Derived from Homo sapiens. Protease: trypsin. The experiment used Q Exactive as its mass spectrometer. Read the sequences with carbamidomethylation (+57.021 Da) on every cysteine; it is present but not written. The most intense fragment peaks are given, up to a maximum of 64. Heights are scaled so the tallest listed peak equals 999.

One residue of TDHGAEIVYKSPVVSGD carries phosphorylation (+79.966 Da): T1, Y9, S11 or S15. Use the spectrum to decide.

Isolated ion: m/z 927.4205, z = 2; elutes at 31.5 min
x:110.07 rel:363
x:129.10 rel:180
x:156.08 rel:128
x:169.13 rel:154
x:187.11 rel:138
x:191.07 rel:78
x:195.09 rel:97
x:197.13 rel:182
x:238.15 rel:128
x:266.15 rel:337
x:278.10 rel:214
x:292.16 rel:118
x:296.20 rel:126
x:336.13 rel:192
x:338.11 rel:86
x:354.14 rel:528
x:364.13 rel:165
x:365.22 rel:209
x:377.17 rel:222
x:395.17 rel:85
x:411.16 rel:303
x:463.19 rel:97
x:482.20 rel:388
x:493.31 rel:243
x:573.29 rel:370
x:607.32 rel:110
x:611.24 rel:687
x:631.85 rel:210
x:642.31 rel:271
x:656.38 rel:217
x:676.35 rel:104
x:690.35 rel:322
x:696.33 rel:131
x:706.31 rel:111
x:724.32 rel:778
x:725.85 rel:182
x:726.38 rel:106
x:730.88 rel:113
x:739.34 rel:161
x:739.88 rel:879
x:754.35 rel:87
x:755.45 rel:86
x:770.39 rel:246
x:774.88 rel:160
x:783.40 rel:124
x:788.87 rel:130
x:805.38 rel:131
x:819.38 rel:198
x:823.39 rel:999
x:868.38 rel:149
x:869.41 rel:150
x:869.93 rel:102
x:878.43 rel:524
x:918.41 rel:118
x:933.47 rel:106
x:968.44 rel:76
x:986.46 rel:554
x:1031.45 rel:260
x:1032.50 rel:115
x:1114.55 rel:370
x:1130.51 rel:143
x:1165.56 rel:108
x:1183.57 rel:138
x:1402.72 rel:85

The modification sits at S11, so the peptide is TDHGAEIVYKS[Phospho]PVVSGD. Checked against b9+ at 986.46 and b10+ at 1114.55: S11 fits, no fit for Y9. When tested against y3+ at 278.10, y4+ at 377.17 and y6+ at 573.29, the placement at S11 holds and the placement at S15 does not. b6+ at 611.24, b7+ at 724.32 and b9+ at 986.46 can be explained by S11 but not by T1.

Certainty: confident
Fragment assignments:
ion	m/z
y2+	191.07
y3+	278.10
y4+	377.17
y6+	573.29
y8+	868.38
y9+	1031.45
y10+	1130.51
y15++	819.38
b3+	354.14
b4+	411.16
b5+	482.20
b6+	611.24
b7+	724.32
b8+	823.39
b9+	986.46
b10+	1114.55
b13++	739.34
b14++	788.87
y7-H3PO4+	642.31
y9-H3PO4+	933.47
y14-H3PO4+	1402.72
b3-H2O+	336.13
b7-H2O+	706.31
b8-H2O+	805.38
b9-H2O+	968.44
b11-H3PO4+	1183.57
b13-H3PO4++	690.35
b14-H3PO4++	739.88
b15-H3PO4++	783.40
a7+	696.33
parent-H3PO4++	878.43
parent-H2O++	918.41
int PV-CO	169.13
int VS	187.11
int HG	195.09
int PV	197.13
int YK	292.16
int PVV	296.20
int S[Phospho]PV	364.13
int HGAE	395.17
int S[Phospho]PVV	463.19
H immonium	110.07